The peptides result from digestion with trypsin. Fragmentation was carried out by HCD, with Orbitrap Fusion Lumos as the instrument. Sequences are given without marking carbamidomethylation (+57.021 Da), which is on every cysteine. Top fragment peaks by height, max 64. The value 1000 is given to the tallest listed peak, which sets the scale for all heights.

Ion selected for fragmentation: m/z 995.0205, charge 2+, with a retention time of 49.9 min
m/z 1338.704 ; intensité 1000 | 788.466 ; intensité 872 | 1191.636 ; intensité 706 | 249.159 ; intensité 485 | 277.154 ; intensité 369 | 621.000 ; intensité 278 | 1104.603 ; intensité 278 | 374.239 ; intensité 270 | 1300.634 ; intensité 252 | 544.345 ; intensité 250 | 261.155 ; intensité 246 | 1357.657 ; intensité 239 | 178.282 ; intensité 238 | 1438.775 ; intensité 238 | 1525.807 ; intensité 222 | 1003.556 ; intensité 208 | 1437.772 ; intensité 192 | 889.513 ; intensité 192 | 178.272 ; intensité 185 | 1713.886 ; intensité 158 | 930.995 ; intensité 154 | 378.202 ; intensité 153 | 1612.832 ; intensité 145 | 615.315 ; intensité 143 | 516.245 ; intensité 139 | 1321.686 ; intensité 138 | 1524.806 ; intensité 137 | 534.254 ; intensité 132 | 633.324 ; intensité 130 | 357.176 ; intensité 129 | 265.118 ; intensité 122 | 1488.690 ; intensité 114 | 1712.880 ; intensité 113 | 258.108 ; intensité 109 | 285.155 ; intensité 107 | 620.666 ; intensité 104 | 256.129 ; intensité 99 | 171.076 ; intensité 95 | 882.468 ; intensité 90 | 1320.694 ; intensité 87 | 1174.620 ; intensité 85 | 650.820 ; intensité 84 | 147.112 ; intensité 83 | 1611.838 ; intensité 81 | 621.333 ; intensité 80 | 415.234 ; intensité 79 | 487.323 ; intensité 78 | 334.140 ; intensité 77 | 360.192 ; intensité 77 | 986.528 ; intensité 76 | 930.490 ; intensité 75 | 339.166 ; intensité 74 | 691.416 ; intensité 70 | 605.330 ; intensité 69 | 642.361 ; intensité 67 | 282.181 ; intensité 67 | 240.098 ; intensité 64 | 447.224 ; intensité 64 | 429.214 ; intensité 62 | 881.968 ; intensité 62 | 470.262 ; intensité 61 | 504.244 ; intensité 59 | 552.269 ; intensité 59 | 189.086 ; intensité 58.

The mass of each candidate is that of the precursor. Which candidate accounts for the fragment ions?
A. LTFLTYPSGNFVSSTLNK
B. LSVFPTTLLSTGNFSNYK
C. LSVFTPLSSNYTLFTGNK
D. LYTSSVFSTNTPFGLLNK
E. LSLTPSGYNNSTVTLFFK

D, which is LYTSSVFSTNTPFGLLNK. The matched b and y ions number 3 for A, 1 for B, 2 for C, 19 for D and 1 for E.

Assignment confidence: almost certain
Peak identities:
* 147.11 = y1+
* 261.16 = y2+
* 374.24 = y3+
* 487.32 = y4+
* 544.35 = y5+
* 691.42 = y6+
* 788.47 = y7+
* 889.51 = y8+
* 1003.56 = y9+
* 1104.60 = y10+
* 1191.64 = y11+
* 1338.70 = y12+
* 1437.77 = y13+
* 1524.81 = y14+
* 1611.84 = y15+
* 1712.88 = y16+
* 277.15 = b2+
* 378.20 = b3+
* 552.27 = b5+
* 986.53 = y9-NH3+
* 1320.69 = y12-H2O+
* 1321.69 = y12-NH3+
* 360.19 = b3-H2O+
* 447.22 = b4-H2O+
* 534.25 = b5-H2O+
* 633.32 = b6-H2O+
* 249.16 = a2+
* 171.08 = TS-H2O internal
* 189.09 = TS internal
* 265.12 = YT internal
* 415.23 = PFGL internal
* 642.36 = PFGLLN internal
* 1438.78 = y13+ isotope
* 1525.81 = y14+ isotope
* 1612.83 = y15+ isotope
* 1713.89 = y16+ isotope
Further peaks fit a co-eluting peptide: NGIAFMGPPSQAMWALGDK (2+), giving b3+ 285.16, y12+ 1300.63, y13+ 1357.66, y14+ 1488.69